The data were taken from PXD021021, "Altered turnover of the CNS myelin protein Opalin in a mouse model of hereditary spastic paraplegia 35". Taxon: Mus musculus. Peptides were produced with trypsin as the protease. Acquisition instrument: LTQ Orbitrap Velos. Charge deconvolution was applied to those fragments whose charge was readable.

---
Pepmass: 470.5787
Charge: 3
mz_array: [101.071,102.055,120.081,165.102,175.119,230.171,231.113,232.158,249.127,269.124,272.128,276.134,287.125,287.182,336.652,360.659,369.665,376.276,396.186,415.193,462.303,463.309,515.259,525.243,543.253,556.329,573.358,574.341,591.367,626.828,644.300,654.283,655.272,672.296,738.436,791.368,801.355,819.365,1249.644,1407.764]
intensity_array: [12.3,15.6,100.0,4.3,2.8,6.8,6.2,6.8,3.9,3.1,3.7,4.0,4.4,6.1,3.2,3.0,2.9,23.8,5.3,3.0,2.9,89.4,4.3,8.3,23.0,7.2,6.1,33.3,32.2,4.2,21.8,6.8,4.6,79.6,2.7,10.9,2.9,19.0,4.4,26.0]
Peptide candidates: {"EREQEFQSK[TMT6plex]": 0.99}
Modifications: a TMT 6/10/11-plex tag on K9
Matched intensity: 87%
Bonds covered: 6 of 8
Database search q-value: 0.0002
From protein: V-type proton ATPase subunit G 2 (Atp6v1g2, Q9WTT4)
Residues: 50-58
Neutral mass: 1408.714 Da
Stretches of unproven order: E1-E3
Peak annotations:
imm. Q 101.071
a(1) 102.055
imm. F 120.081
intact tag 230.171
y(2)^2 232.158
b(2)-NH3 269.124
b(4)^2 272.128
internal FQ 276.134
y(3)-H2O^2 287.182
b(5)^2 336.652
y(1) 376.276
b(3) 415.193
y(2) 463.309
a(4) 515.259
b(4)-H2O 525.243
b(4) 543.253
y(3)-H2O 573.358
y(3)-NH3 574.341
y(3) 591.367
a(5) 644.300
b(5)-H2O 654.283
b(5)-NH3 655.272
b(5) 672.296
y(4) 738.436
a(6) 791.368
b(6)-H2O 801.355
b(6) 819.365